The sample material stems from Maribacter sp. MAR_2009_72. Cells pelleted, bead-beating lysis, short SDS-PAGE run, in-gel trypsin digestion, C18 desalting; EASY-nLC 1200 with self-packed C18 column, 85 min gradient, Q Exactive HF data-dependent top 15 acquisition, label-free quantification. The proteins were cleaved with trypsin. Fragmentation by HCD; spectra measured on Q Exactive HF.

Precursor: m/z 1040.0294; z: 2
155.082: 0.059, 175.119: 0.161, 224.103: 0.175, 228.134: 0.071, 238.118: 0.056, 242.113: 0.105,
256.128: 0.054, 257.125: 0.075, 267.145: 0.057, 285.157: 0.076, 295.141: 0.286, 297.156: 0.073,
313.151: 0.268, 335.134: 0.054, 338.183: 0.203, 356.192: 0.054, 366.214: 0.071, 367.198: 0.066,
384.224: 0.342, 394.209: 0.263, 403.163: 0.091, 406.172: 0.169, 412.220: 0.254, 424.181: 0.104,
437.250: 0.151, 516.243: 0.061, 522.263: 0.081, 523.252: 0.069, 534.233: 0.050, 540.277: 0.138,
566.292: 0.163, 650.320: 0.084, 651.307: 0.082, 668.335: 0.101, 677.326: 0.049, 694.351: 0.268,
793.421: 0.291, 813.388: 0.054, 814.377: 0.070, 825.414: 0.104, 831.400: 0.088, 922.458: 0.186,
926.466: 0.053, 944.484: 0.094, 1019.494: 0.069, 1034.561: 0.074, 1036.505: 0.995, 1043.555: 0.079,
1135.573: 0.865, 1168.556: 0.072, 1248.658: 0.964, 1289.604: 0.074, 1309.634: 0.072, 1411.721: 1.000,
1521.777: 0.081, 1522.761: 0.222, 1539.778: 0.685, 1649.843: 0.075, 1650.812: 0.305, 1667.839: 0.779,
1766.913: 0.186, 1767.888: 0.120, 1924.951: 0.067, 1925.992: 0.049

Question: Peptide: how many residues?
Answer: Its length is 18 residues.

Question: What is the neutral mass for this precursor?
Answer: The m/z less the proton mass (1.00728), all multiplied by 2, is 2078.044 Da.

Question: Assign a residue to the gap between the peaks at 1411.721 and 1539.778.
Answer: Measured gap 128.057 versus residue mass 128.059: a match to glutamine (Q).

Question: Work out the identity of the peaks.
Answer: 175.12 = y1 | 338.18 = y2 | 437.25 = y3 | 566.29 = y4 | 694.35 = y5 | 793.42 = y6 | 922.46 = y7 | 1036.51 = y8 | 1135.57 = y9 | 1248.66 = y10 | 1411.72 = y11 | 1539.78 = y12 | 1667.84 = y13 | 1766.91 = y14 | 155.08 = b2 | 242.11 = b3 | 313.15 = b4 | 412.22 = b5 | 540.28 = b6 | 668.34 = b7 | 831.40 = b8 | 944.48 = b9 | 1043.56 = b10 | 677.33 = y5-17 | 1521.78 = y12-18 | 1522.76 = y12-17 | 1650.81 = y13-17 | 825.41 = y13-18^2+ | 224.10 = b3-18 | 295.14 = b4-18 | 394.21 = b5-18 | 522.26 = b6-18 | 523.25 = b6-17 | 650.32 = b7-18 | 651.31 = b7-17 | 813.39 = b8-18 | 814.38 = b8-17 | 926.47 = b9-18 | 285.16 = a4 | 384.22 = a5 | 228.13 = internal-VQ | 238.12 = internal-PSA-18 | 256.13 = internal-PSA | 257.13 = internal-QQ | 356.19 = internal-VQQ

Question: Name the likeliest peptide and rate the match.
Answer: GPSAVQQYLVNEVQEVYR
Confidence in the match: almost certain